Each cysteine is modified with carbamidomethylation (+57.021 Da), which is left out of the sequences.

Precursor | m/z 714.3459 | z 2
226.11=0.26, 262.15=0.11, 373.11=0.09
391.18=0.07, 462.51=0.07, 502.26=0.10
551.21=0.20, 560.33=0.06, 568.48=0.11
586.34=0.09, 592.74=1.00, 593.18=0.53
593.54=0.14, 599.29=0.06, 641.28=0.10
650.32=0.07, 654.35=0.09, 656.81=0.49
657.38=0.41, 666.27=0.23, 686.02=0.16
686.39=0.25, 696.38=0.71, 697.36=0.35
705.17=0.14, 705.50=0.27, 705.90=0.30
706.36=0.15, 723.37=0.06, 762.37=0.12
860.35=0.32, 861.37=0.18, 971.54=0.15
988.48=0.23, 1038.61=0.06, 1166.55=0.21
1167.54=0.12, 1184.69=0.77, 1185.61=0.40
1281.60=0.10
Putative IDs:
1. DKPVQGHFGAEDK, 0.95
Calculated mass: 1426.6841 Da
Precursor error: -4.8 ppm
Matched intensity: 58%
Bond coverage: 8 of 12
Protein: PX domain-containing protein (AB1Y20_007771, A0AB34IUT6)
Taxon: Prymnesium parvum
Observed mass: 1426.677 Da
Stretches of unproven order: P3-V4, G6-H7, F8-A10
Marked peaks: 262.15 = y2, 391.18 = y3, 666.27 = y6, 860.35 = y8, 988.48 = y9, 1184.69 = y11, 592.74 = y11²⁺, 656.81 = y12²⁺, 568.48 = b5, 762.37 = b7, 1166.55 = b11, 1281.60 = b12, 641.28 = b12²⁺, 373.11 = y3-H2O, 502.26 = y5-NH3, 226.11 = b2-H2O, 551.21 = b5-NH3, 705.50 = precursor-H2O²⁺, 861.37 = y8 isotope, 1185.61 = y11 isotope

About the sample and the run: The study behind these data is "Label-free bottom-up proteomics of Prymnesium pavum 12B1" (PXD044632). The sample originates from Prymnesium parvum. Experimental condition: strain: 12B1; material: lyophilized cell pellet; extract: tryptic peptides (urea/SDS lysate). The peptides result from digestion with trypsin. Measured on Orbitrap Fusion (CID). Fragment masses are of low resolution, good to about 0.5 m/z.